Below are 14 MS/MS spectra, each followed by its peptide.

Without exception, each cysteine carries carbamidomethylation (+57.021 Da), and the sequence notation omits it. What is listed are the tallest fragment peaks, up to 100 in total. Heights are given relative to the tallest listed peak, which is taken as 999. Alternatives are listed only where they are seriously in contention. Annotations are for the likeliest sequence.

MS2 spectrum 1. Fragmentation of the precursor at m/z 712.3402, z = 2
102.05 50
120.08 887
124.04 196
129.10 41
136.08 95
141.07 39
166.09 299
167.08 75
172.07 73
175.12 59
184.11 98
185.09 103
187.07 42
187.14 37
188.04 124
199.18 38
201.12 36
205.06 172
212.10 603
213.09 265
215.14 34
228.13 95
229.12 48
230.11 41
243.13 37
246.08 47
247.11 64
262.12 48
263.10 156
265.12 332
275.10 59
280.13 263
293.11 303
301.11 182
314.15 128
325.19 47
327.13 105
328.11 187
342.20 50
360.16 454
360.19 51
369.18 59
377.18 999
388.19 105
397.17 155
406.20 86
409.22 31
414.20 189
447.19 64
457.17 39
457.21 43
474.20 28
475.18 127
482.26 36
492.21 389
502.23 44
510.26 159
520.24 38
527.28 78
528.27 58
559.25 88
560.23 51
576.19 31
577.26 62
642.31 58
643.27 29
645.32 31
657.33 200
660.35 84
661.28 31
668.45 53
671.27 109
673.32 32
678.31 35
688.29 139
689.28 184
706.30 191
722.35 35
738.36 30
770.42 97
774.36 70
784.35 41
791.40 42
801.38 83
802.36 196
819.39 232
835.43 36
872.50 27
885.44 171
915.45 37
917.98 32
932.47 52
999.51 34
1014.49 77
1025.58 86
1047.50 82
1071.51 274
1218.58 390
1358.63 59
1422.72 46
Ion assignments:
* 102.05 = a1+
* 120.08 = imm(F)
* 136.08 = imm(Y)
* 166.09 = y1+
* 172.07 = NG internal
* 184.11 = PN-CO internal
* 185.09 = DP-CO internal
* 187.07 = GE internal
* 201.12 = ID-CO internal
* 212.10 = PN internal
* 213.09 = DP internal
* 215.14 = EL-CO internal
* 228.13 = LN internal
* 229.12 = ID internal
* 243.13 = EL internal
* 262.12 = y2-H2O+
* 263.10 = y2-NH3+
* 265.12 = a2+
* 275.10 = b2-H2O+
* 280.13 = y2+
* 293.11 = b2+
* 301.11 = NGE internal
* 327.13 = DPN internal
* 342.20 = LID internal
* 360.16 = y3-NH3+
* 377.18 = y3+
* 388.19 = b3-H2O+
* 406.20 = b3+
* 414.20 = LNGE internal
* 474.20 = y4-H2O+
* 475.18 = y4-NH3+
* 492.21 = y4+
* 502.23 = b4-H2O+
* 520.24 = b4+
* 559.25 = b5-H2O+
* 560.23 = b5-NH3+
* 577.26 = b5+
* 678.31 = a6+
* 688.29 = b6-H2O+
* 689.28 = b6-NH3+
* 706.30 = b6+
* 791.40 = a7+
* 801.38 = b7-H2O+
* 802.36 = b7-NH3+
* 819.39 = b7+
* 915.45 = b8-NH3+
* 932.47 = b8+
* 1047.50 = b9+
Peptide matches:
* EYLNGELIDPNF (99%)
Explained intensity: 66%
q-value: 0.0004
From protein: Photosystem I reaction center subunit III (LOC104229855, A0A1U7WUA1)
Precursor neutral mass: 1422.666 Da

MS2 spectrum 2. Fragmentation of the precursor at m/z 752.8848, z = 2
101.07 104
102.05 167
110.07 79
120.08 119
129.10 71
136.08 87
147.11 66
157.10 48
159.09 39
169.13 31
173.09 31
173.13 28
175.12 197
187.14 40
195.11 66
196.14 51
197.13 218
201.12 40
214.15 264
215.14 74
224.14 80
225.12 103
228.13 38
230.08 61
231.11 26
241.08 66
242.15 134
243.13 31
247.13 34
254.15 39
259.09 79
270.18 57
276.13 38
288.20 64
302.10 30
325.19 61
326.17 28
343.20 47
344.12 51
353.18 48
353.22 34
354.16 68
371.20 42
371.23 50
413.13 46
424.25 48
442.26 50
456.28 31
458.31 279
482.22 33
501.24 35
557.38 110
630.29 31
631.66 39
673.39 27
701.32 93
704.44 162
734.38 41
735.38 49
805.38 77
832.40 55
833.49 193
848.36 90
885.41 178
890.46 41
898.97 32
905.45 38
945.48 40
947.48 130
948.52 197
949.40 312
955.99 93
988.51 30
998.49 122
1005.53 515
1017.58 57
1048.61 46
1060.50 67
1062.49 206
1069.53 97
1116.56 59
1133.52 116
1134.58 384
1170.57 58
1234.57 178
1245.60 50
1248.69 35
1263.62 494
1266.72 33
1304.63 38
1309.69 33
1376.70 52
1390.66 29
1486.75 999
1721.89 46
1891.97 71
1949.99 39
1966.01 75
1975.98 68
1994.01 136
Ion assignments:
* 101.07 = a1+
* 102.05 = imm(E)
* 120.08 = imm(F)
* 175.12 = y1+
* 214.15 = a2+
* 224.14 = b2-H2O+
* 225.12 = b2-NH3+
* 242.15 = b2+
* 270.18 = VGL internal
* 288.20 = y2+
* 302.10 = EGD internal
* 343.20 = a3+
* 353.18 = b3-H2O+
* 354.16 = b3-NH3+
* 371.20 = b3+
* 458.31 = y4+
* 482.22 = b4-H2O+
* 557.38 = y5+
* 704.44 = y6+
* 833.49 = y7+
* 948.52 = y8+
* 988.51 = y9-NH3+
* 1005.53 = y9+
* 1116.56 = y10-H2O+
* 1134.58 = y10+
* 1245.60 = y11-H2O+
* 1263.62 = y11+
* 1376.70 = y12+
Peptide matches:
* QLEEGDEFVGLLR (99%)
Explained intensity: 42%
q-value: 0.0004
Precursor neutral mass: 1503.755 Da

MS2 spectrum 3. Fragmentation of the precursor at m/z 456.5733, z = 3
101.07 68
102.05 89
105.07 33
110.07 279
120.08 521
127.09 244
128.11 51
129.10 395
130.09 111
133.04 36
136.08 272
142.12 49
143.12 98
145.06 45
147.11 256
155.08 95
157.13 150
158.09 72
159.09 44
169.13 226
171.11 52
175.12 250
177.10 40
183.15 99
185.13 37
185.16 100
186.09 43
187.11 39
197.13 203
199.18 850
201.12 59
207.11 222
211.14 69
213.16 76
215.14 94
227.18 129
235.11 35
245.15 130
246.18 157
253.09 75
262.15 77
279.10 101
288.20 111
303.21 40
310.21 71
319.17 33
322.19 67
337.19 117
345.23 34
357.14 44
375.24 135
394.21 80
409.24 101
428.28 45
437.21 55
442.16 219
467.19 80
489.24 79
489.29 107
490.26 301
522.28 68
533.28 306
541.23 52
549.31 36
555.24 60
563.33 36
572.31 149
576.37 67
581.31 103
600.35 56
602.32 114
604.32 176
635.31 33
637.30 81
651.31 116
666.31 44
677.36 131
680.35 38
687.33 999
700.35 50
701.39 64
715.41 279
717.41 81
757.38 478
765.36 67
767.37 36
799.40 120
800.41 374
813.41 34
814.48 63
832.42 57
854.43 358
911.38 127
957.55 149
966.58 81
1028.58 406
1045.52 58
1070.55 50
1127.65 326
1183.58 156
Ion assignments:
* 110.07 = imm(H)
* 157.13 = a2+
* 158.09 = y1-NH3+
* 159.09 = imm(W)
* 175.12 = y1+
* 185.13 = b2+
* 245.15 = y3++
* 303.21 = y2+
* 322.19 = b3+
* 437.21 = b4+
* 489.29 = y3+
* 604.32 = y4+
* 651.31 = b6+
* 717.41 = y5+
* 832.42 = y6+
* 1183.58 = y9+
Peptide matches:
* ALHDVDIDWKR (90%)
Explained intensity: 13%
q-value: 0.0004
Precursor neutral mass: 1366.698 Da

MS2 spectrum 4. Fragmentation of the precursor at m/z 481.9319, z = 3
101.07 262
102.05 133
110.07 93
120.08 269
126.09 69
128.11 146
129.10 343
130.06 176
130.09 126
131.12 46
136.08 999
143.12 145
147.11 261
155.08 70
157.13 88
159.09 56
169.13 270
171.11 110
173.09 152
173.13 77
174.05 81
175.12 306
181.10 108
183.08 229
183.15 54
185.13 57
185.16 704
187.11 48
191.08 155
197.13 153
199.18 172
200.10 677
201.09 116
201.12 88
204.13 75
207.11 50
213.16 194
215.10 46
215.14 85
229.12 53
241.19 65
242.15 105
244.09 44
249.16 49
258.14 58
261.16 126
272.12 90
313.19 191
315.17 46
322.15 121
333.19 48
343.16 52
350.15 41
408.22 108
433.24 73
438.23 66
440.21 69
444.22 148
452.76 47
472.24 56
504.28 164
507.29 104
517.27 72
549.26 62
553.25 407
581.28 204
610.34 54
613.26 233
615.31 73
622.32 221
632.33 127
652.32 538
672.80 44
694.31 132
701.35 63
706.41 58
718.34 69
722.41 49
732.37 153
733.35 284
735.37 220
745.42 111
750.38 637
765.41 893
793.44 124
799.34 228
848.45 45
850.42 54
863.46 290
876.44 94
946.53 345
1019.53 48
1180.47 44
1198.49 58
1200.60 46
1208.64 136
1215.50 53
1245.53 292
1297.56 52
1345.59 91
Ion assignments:
* 101.07 = imm(Q)
* 102.05 = imm(E)
* 129.10 = y1-H2O+
* 130.09 = y1-NH3+
* 147.11 = y1+
* 173.09 = a2+
* 183.08 = b2-H2O+
* 187.11 = y2-NH3+
* 201.09 = b2+
* 204.13 = y2+
* 272.12 = b3+
* 315.17 = y3-NH3+
* 433.24 = y4+
* 472.24 = b5+
* 504.28 = y5+
* 615.31 = y6-NH3+
* 632.33 = y6+
* 745.42 = y7+
Peptide matches:
* AEALSVQLQATQGK (90%)
Explained intensity: 16%
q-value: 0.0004
Precursor neutral mass: 1442.774 Da

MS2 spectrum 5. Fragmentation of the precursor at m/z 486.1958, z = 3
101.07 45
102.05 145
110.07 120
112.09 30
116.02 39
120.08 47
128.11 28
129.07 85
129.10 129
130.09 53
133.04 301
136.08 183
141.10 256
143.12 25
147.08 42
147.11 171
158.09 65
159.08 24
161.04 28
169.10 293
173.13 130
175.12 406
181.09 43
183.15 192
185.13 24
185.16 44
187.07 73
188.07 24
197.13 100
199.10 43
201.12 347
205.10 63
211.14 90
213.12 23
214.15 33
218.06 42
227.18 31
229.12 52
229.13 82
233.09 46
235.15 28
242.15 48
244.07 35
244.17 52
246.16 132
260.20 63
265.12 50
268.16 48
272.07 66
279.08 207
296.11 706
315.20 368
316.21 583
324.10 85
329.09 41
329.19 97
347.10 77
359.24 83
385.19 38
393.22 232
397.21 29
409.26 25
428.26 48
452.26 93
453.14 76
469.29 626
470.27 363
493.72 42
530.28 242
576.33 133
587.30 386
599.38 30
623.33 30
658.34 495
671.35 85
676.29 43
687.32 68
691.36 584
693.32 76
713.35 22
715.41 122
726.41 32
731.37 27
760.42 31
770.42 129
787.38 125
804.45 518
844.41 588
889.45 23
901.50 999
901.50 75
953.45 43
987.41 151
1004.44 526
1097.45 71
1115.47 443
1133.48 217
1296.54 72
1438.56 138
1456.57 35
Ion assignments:
* 102.05 = imm(E)
* 110.07 = imm(H)
* 112.09 = imm(R-NH3)
* 120.08 = imm(F)
* 133.04 = a1+
* 136.08 = imm(Y)
* 158.09 = y1-NH3+
* 175.12 = y1+
* 229.13 = y2-NH3+
* 246.16 = y2+
* 296.11 = a2+
* 324.10 = b2+
* 329.09 = ECG-H2O internal
* 347.10 = ECG internal
* 385.19 = y7-H2O++
* 393.22 = y3+
* 453.14 = b3+
* 493.72 = y9-H2O++
* 530.28 = y4+
* 587.30 = y5+
* 658.34 = y6+
* 787.38 = y7+
* 844.41 = y8+
* 987.41 = y9-NH3+
* 1004.44 = y9+
* 1115.47 = y10-H2O+
* 1133.48 = y10+
* 1296.54 = y11+
* 1456.57 = precursor+
Peptide matches:
* CYECGEAGHFAR (99%)
Explained intensity: 41%
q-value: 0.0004
Precursor neutral mass: 1455.566 Da

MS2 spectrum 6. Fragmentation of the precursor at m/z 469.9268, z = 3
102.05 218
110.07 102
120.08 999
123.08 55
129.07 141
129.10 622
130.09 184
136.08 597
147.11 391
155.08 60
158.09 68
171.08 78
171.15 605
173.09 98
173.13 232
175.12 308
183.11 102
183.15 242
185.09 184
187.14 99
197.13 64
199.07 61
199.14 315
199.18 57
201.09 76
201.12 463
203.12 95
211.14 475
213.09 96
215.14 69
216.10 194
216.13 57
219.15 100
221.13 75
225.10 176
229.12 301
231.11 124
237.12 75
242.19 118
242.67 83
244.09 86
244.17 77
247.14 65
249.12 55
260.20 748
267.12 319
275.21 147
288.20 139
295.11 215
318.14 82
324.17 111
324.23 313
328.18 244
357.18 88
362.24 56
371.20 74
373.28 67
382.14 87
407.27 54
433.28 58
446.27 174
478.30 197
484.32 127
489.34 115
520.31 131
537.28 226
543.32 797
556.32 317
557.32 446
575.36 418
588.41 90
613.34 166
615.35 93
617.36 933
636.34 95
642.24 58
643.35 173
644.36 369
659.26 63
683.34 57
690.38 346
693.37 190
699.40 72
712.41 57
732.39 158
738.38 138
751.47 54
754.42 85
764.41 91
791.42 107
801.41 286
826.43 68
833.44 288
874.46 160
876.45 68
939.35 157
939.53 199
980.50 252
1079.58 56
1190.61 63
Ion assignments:
* 110.07 = imm(H)
* 158.09 = y1-NH3+
* 175.12 = y1+
* 203.12 = b4-H2O++
* 225.10 = b2+
* 324.17 = b3+
* 446.27 = y4+
* 537.28 = b5+
* 543.32 = y5+
* 636.34 = b6+
* 693.37 = b7+
* 754.42 = y8-H2O+
* 764.41 = b8+
Peptide matches:
* SHVVNVGATPGLTR (90%)
Explained intensity: 13%
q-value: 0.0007
Precursor neutral mass: 1406.759 Da
Likely interfering peptide: VVEVFTDPSASKK (3+, m/z 469.59): y1+ 147.11, b2+ 199.14, y2+ 275.21, b3+ 328.18, y3+ 362.24, y4+ 433.28, y5+ 520.31, y6+ 617.36, y7+ 732.39, y8+ 833.44, y9+ 980.50, y10+ 1079.58

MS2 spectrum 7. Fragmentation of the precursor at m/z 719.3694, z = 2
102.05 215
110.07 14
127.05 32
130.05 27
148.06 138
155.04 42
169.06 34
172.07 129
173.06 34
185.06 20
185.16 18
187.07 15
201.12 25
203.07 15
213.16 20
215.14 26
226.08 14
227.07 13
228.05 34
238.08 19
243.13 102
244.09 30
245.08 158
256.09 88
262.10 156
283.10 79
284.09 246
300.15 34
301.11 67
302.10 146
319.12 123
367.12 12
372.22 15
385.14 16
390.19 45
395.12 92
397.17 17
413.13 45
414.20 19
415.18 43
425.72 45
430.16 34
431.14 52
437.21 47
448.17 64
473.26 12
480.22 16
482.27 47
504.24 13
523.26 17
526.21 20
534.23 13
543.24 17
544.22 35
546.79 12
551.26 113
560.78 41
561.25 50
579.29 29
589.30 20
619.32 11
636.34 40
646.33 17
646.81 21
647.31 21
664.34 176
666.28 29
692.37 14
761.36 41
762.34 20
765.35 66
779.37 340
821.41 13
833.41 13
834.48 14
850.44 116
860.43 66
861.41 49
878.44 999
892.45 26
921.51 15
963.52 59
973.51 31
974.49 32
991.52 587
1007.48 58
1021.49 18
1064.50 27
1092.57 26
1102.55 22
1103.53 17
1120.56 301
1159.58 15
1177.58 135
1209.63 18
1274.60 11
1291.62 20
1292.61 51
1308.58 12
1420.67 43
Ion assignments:
* 102.05 = a1+
* 201.12 = a2+
* 646.33 = y13-NH3++
* 834.48 = y8+
* 861.41 = b9+
* 921.51 = y9+
* 974.49 = b10+
* 991.52 = y10-NH3+
* 1103.53 = b11-H2O+
* 1209.63 = y12+
Peptide matches:
* EVSNSSGSIIFAAR (90%)
Explained intensity: 15%
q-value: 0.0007
Precursor neutral mass: 1436.724 Da

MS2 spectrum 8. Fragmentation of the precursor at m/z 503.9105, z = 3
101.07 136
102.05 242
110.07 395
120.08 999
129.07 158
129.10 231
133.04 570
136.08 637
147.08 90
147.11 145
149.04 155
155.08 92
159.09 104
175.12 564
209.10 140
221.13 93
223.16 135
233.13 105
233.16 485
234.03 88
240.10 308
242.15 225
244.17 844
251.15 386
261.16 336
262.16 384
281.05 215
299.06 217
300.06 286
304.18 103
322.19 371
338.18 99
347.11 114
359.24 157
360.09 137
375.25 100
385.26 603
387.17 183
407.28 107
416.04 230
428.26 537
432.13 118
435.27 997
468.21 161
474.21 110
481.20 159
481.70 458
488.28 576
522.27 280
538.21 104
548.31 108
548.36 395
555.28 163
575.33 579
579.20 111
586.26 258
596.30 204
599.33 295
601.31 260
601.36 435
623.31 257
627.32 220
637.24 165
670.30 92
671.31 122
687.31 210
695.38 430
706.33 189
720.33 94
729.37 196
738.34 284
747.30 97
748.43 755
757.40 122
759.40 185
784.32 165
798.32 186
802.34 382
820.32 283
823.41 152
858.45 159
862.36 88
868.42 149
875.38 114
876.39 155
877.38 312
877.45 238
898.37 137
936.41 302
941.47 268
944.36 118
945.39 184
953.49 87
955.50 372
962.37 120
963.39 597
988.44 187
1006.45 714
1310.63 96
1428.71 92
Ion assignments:
* 110.07 = imm(H)
* 133.04 = imm(C(cam))
* 136.08 = imm(Y)
* 175.12 = y1+
* 223.16 = a2+
* 251.15 = b2+
* 304.18 = b3-H2O+
* 322.19 = b3+
* 338.18 = y2+
* 407.28 = a4+
* 435.27 = b4+
* 522.27 = y4-CH4SO+
* 548.36 = b5+
* 586.26 = y4+
* 623.31 = y5-CH4SO+
* 687.31 = y5+
* 738.34 = y6-CH4SO+
* 784.32 = y6-H2O+
* 802.34 = y6+
* 823.41 = b7+
* 898.37 = y7-CH4SO+
* 944.36 = y7-H2O+
* 962.37 = y7+
Peptide matches:
* HLAILCDTM[+15.9949]TYR (99%)
Explained intensity: 27%
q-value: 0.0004
Precursor neutral mass: 1508.710 Da

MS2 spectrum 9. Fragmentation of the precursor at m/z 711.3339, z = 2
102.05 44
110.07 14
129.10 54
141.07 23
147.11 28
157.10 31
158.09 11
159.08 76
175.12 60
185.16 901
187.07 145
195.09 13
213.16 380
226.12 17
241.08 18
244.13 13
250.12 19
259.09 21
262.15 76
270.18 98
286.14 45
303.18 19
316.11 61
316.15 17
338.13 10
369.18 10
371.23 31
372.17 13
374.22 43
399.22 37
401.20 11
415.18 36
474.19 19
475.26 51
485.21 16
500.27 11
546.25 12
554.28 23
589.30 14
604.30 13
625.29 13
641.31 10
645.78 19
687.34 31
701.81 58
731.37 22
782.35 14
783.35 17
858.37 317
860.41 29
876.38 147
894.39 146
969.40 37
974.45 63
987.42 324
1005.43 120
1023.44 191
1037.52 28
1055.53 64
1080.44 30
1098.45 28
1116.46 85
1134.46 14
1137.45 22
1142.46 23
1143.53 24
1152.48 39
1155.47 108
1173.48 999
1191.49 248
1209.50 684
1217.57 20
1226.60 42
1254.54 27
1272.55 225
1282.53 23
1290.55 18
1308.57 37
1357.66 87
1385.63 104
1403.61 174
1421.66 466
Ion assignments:
* 102.05 = imm(E)
* 158.09 = y1-NH3+
* 175.12 = y1+
* 731.37 = y6+
* 860.41 = y7+
* 974.45 = y8+
* 1116.46 = b10-H2O+
* 1134.46 = b10+
* 1217.57 = y10+
* 1421.66 = precursor+
Peptide matches:
* GFDKNEAEDQIR (90%)
Explained intensity: 11%
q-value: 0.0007
Precursor neutral mass: 1420.653 Da

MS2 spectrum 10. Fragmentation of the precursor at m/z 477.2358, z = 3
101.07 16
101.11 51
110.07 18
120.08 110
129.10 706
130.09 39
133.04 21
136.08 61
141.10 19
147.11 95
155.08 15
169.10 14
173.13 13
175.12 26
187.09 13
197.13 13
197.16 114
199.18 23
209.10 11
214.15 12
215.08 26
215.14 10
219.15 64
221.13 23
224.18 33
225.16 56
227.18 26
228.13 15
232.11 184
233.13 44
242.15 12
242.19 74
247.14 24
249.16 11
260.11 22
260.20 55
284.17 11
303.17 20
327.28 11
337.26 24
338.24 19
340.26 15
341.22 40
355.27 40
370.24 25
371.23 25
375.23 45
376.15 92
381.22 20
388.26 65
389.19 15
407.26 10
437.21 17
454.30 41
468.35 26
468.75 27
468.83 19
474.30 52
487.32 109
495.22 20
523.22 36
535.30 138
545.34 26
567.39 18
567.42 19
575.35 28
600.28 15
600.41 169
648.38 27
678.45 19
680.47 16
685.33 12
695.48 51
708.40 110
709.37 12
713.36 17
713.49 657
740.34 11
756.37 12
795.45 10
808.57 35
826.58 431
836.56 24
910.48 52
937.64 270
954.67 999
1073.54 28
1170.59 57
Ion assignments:
* 101.11 = imm(K)
* 110.07 = imm(H)
* 120.08 = imm(F)
* 129.10 = y1-H2O+
* 130.09 = y1-NH3+
* 133.04 = a1+
* 136.08 = imm(Y)
* 147.11 = y1+
* 232.11 = a2+
* 260.11 = b2+
* 284.17 = y2+
* 381.22 = y3+
* 535.30 = y5+
* 648.38 = y6+
* 795.45 = y7+
* 910.48 = y8+
* 1073.54 = y9+
* 1170.59 = y10+
Peptide matches:
* CVPYDFIGPPHK (90%)
Explained intensity: 27%
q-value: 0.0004
Precursor neutral mass: 1428.686 Da

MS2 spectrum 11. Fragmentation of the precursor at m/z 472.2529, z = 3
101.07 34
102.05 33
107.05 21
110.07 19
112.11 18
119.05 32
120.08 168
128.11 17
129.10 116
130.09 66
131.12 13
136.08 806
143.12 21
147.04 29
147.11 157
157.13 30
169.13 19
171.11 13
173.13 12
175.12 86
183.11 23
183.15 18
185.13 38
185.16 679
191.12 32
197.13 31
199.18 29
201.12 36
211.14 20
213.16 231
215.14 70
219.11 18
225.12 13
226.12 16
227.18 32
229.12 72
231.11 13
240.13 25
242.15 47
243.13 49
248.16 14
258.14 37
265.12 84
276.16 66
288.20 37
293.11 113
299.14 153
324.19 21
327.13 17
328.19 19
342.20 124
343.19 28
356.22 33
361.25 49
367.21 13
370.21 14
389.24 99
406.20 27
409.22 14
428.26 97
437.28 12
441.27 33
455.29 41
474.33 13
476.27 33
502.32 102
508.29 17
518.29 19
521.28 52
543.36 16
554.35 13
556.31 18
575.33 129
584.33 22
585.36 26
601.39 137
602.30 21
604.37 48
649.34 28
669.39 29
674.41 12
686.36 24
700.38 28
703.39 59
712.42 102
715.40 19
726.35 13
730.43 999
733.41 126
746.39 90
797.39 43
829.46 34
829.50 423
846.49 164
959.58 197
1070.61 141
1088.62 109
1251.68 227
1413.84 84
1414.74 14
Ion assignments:
* 102.05 = imm(E)
* 129.10 = y1-H2O+
* 130.09 = y1-NH3+
* 136.08 = imm(Y)
* 147.11 = y1+
* 299.14 = a2+
* 327.13 = b2+
* 356.22 = ELL internal
* 361.25 = y3+
* 367.21 = y6++
* 406.20 = YEL internal
* 476.27 = y4+
* 604.37 = y5+
* 715.40 = y6-H2O+
* 733.41 = y6+
* 829.46 = y7-NH3+
* 846.49 = y7+
* 959.58 = y8+
* 1070.61 = y9-H2O+
* 1088.62 = y9+
* 1251.68 = y10+
Peptide matches:
* YYELLEKDTLK (99%)
Explained intensity: 32%
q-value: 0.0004
Precursor neutral mass: 1413.737 Da

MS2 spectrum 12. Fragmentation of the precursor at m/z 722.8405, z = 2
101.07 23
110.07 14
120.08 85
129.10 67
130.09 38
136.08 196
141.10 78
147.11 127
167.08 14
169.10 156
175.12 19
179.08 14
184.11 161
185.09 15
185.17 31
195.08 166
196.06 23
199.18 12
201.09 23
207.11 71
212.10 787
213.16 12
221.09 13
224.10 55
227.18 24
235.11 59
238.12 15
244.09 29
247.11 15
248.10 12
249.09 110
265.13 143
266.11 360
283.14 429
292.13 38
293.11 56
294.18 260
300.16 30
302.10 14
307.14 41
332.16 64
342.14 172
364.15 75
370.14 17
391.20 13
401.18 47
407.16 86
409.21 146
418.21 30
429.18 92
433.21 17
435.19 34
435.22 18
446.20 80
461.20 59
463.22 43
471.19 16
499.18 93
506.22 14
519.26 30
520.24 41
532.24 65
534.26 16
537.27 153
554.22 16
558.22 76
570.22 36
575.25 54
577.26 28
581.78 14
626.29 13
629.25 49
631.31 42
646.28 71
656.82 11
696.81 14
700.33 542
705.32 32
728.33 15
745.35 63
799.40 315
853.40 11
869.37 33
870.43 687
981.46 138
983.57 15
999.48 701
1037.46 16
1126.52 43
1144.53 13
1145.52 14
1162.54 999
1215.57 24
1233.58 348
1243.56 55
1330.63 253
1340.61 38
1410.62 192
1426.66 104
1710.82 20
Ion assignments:
* 101.07 = imm(Q)
* 120.08 = imm(F)
* 129.10 = y1-H2O+
* 130.09 = y1-NH3+
* 136.08 = imm(Y)
* 141.10 = PA-CO internal
* 147.11 = y1+
* 169.10 = PA internal
* 184.11 = a2+
* 195.08 = b2-NH3+
* 201.09 = EA internal
* 207.11 = AY-CO internal
* 212.10 = b2+
* 235.11 = AY internal
* 244.09 = QD internal
* 265.13 = b3-H2O+
* 266.11 = b3-NH3+
* 283.14 = b3+
* 292.13 = YQ internal
* 293.11 = YE internal
* 294.18 = y2+
* 300.16 = EAV internal
* 332.16 = PAY internal
* 364.15 = AYE internal
* 391.20 = y3-H2O+
* 407.16 = YQD internal
* 409.21 = y3+
* 418.21 = a4+
* 429.18 = b4-NH3+
* 435.19 = AYEA internal
* 446.20 = b4+
* 461.20 = PAYE internal
* 463.22 = YEAV internal
* 506.22 = VYQD internal
* 519.26 = y4-H2O+
* 520.24 = y4-NH3+
* 532.24 = PAYEA internal
* 537.27 = y4+
* 554.22 = YQDF internal
* 558.22 = b5-NH3+
* 575.25 = b5+
* 581.78 = y9++
* 629.25 = b6-NH3+
* 631.31 = PAYEAV internal
* 646.28 = b6+
* 700.33 = y5+
* 728.33 = b7-NH3+
* 745.35 = b7+
* 799.40 = y6+
* 853.40 = y7-NH3+
* 870.43 = y7+
* 981.46 = y8-H2O+
* 999.48 = y8+
* 1144.53 = y9-H2O+
* 1145.52 = y9-NH3+
* 1162.54 = y9+
* 1215.57 = y10-H2O+
* 1233.58 = y10+
* 1330.63 = y11+
Peptide matches:
* NPAYEAVYQDFK (99%)
Explained intensity: 86%
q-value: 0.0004
Precursor neutral mass: 1443.666 Da

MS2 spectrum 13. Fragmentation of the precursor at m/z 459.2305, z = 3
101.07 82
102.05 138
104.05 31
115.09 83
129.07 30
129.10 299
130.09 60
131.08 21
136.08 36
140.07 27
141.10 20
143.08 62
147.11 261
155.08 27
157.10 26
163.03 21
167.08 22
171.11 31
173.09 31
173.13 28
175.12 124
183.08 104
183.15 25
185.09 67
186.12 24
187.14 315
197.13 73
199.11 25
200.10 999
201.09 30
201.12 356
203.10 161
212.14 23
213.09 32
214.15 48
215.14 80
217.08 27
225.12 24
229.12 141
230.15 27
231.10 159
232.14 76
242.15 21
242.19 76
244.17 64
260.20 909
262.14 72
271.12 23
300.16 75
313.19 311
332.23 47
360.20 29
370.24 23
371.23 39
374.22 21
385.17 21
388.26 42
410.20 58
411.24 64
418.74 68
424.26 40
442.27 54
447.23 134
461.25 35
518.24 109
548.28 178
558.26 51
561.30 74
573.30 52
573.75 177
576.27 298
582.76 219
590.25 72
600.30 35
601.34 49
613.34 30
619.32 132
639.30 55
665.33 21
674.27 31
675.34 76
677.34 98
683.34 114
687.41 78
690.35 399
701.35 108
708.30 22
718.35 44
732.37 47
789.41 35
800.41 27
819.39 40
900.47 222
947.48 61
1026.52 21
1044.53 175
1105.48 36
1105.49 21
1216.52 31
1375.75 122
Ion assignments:
* 102.05 = imm(E)
* 175.12 = y1+
* 313.19 = a3+
* 360.20 = y3+
* 447.23 = y4+
* 558.26 = y5-H2O+
* 576.27 = y5+
* 600.30 = b6+
* 675.34 = y6+
* 683.34 = b7-H2O+
* 701.35 = b7+
* 800.41 = b8+
Peptide matches:
* KPDGTTTVESNAR (90%)
Explained intensity: 15%
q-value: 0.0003
Precursor neutral mass: 1374.670 Da

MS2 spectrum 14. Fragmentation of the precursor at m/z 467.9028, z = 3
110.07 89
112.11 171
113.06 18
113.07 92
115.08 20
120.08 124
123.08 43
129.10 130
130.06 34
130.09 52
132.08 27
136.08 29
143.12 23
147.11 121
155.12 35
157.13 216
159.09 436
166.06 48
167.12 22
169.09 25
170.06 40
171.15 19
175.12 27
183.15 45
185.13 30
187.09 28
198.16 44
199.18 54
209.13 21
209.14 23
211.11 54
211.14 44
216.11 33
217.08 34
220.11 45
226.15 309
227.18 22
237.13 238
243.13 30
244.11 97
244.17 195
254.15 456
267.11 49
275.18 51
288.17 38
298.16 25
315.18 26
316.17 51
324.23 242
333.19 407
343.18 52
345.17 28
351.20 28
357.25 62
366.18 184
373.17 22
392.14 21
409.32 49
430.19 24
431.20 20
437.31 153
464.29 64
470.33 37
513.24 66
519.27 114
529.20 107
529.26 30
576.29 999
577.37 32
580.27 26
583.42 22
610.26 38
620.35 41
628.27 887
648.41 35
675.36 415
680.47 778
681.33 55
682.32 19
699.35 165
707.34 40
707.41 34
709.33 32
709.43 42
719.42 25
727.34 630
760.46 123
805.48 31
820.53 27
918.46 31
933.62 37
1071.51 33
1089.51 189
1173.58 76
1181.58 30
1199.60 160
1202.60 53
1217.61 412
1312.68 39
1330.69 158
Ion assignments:
* 110.07 = imm(H)
* 120.08 = imm(F)
* 129.10 = y1-H2O+
* 130.09 = y1-NH3+
* 147.11 = y1+
* 159.09 = imm(W)
* 209.14 = a2+
* 216.11 = GW-CO internal
* 237.13 = b2+
* 244.11 = GW internal
* 267.11 = HE internal
* 315.18 = y2-H2O+
* 316.17 = y2-NH3+
* 333.19 = y2+
* 343.18 = VGW internal
* 345.17 = WW-CO internal
* 366.18 = b3+
* 373.17 = WW internal
* 392.14 = EFD internal
* 430.19 = GWW internal
* 513.24 = b4+
* 519.27 = y3+
* 529.20 = HEFD internal
* 529.26 = VGWW internal
* 576.29 = y4+
* 610.26 = b5-H2O+
* 628.27 = b5+
* 675.36 = y5+
* 699.35 = a6+
* 709.33 = b6-H2O+
* 727.34 = b6+
Peptide matches:
* VHEFDVVGWWK (99%)
Explained intensity: 50%
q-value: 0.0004
Precursor neutral mass: 1400.687 Da

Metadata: Taxon: Nicotiana benthamiana. Proteins were digested with trypsin. Peaks come from MaxQuant's processed lists, in which most multiply charged fragments are given as 1+.